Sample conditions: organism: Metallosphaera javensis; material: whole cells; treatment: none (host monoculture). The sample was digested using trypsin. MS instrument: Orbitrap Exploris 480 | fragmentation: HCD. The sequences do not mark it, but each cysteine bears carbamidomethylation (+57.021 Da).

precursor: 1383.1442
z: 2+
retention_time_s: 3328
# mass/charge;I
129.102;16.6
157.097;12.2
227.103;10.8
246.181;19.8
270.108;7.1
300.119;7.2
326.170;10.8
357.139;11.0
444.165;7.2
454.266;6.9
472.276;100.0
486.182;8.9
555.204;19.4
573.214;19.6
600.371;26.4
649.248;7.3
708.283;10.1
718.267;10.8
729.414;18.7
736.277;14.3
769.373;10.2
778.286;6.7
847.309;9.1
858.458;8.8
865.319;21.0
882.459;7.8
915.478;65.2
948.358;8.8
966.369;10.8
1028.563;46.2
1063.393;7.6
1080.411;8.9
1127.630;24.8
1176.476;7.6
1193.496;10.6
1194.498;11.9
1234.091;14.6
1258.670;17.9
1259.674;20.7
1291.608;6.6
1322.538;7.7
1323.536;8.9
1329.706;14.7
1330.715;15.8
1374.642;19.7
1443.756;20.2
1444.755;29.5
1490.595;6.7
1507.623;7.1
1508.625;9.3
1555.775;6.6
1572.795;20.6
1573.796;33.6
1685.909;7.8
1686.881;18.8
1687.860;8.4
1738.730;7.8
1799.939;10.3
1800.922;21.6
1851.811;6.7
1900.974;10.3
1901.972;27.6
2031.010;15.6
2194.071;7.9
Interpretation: SPDGSEYETNLENAMVIGEEKPEVK
Posterior probability: 0.99
Next best: n/a
Modifications: none; Formula: C117H185N29O46S; Calculated mass: 2764.2749 Da; Mass error: -0.4 ppm; Measured neutral mass: 2764.274 Da; Stretches of unproven order: S1-D3, S5-E6, P22-E23, V24-K25
What each peak is:
129.102  y1-18
157.097  a2
227.103  int(PE)
246.181  y2
270.108  int(PDG)
300.119  b3
326.170  int(PEV)
357.139  b4
454.266  y4-18
472.276  y4
486.182  int(PDGSE)
555.204  b6-18
573.214  b6
600.371  y5
649.248  int(PDGSEY)
708.283  a7
718.267  b7-18
729.414  y6
736.277  b7
847.309  b8-18
858.458  y7
865.319  b8
915.478  y8
948.358  b9-18
966.369  b9
1028.563  y9
1063.393  b10-17
1080.411  b10
1127.630  y10
1176.476  b11-17
1193.496  b11
1194.498  b11 13C
1258.670  y11
1259.674  y11 13C
1322.538  b12
1323.536  b12 13C
1329.706  y12
1330.715  y12 13C
1374.642  prec-17^2+
1443.756  y13
1444.755  y13 13C
1490.595  b14-17
1507.623  b14
1508.625  b14 13C
1555.775  y14-17
1572.795  y14
1573.796  y14 13C
1900.974  y17